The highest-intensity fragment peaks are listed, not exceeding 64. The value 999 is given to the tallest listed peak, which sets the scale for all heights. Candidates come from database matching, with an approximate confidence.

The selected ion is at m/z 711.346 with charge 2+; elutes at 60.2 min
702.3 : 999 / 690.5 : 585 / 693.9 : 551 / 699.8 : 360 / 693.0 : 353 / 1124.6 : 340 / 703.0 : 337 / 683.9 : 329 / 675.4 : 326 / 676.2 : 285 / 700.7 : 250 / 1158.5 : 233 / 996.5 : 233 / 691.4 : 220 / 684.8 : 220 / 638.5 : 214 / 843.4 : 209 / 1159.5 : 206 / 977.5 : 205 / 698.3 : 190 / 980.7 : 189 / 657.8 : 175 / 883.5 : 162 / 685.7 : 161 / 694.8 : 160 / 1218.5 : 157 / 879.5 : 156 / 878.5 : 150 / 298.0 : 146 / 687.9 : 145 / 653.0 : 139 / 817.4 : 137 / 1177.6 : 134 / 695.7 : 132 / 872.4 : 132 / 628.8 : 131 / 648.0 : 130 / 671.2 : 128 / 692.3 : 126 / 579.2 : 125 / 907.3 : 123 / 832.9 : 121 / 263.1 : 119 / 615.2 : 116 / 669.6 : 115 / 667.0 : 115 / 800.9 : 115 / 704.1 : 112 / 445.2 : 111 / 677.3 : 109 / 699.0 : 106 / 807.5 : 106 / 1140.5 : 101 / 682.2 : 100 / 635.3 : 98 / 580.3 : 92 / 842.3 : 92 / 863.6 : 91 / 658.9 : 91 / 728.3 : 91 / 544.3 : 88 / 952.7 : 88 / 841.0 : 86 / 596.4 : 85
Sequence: C[Carbamidomethyl]HFVAIDIFN[Deamidated]GK (70%) / C[Carbamidomethyl]HFVALDIFN[Deamidated]GK (25%)
The I/L forms fit the peaks equally well.
Interpreted peaks for the first candidate: 298.0 (b2), 445.2 (b3), 544.3 (b4), 579.2 (y5), 615.2 (b5), 702.3 (precursor-H2O^2), 728.3 (b6), 807.5 (y7), 843.4 (b7), 878.5 (y8), 977.5 (y9), 1124.6 (y10), 1218.5 (b10)

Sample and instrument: Enzymatic digestion was performed using trypsin. The fragmentation method was CID. Low-resolution MS/MS; allow 0.5 m/z on fragment masses.